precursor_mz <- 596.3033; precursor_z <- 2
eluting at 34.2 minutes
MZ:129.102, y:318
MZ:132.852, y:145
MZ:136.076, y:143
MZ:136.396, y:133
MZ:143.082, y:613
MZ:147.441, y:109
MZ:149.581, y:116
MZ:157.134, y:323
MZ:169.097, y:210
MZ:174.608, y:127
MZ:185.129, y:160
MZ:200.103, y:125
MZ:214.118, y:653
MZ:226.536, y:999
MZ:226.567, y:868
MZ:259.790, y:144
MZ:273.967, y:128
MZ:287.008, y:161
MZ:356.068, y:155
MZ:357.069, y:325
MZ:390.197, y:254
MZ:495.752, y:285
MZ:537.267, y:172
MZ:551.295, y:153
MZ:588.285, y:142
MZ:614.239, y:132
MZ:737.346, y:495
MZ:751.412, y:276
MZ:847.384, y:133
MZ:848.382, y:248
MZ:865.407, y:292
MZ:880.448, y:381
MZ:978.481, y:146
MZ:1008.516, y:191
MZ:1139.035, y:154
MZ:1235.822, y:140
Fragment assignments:
- 129.102: y1-H2O
- 143.082: b2
- 214.118: b3
- 390.197: y3
- 537.267: y4
- 737.346: y6
- 847.384: y7-H2O
- 848.382: y7-NH3
- 865.407: y7
- 978.481: y8
Best hit: AAALQAEFNEK
Conf.: 99%
Could also be: none found
Order not fixed by the main ion series: A6-E7, N9-K11
Likely also present: LAQESINYVR [z=2] - b2 185.129, y4 551.295, y6 751.412, y7 880.448, y8 1008.516

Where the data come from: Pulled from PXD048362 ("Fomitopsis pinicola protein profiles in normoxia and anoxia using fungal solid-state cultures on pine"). The sample is from Fomitopsis pinicola. The enzyme used for digestion was trypsin. These spectra were measured on Orbitrap Exploris 480.